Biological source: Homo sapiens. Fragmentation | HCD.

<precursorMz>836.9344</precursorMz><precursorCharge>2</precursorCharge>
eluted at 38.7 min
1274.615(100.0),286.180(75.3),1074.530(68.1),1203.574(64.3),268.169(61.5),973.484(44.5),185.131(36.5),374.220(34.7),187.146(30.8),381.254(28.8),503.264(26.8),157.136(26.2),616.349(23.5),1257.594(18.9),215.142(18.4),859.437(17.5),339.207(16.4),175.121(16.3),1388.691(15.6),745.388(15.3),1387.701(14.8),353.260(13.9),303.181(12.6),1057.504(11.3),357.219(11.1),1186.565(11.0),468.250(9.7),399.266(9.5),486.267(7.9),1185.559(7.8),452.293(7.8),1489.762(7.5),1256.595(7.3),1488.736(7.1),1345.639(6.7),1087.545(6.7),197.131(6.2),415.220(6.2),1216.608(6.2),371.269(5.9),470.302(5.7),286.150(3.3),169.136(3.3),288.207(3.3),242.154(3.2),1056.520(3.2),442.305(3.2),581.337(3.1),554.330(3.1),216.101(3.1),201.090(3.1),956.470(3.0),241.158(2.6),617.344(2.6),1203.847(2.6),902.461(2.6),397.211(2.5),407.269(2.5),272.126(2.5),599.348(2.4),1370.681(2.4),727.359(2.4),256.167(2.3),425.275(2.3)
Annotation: a2 (157.14), y1 (175.12), b2 (185.13), internal-LT-CO (187.15), internal-LT-H2O (197.13), internal-AE (201.09), internal-LT (215.14), internal-TN (216.10), b3-H2O (268.17), b3 (286.18), y2 (303.18), a4 (371.27), y3 (374.22), b4-H2O (381.25), b4 (399.27), a5 (442.31), b5-H2O (452.29), b5 (470.30), y4 (503.26), b6-H2O (581.34), b6 (599.35), y5 (616.35), y6 (745.39), y7 (859.44), y8 (973.48), y9-H2O (1056.52), y9-NH3 (1057.50), y9 (1074.53), y10-H2O (1185.56), y10-H2O isotope (1186.57), y10 (1203.57), y11-H2O (1256.60), y11-NH3 (1257.59), y11 (1274.62), y12 (1387.70), y13 (1488.74)
Potential peptides:
#1 ALTIAETNNELEAQR [99%]
PTMs: none; Mass error: +6.9 ppm; Explained intensity: 84%; Backbone bonds with an ion: 13 of 14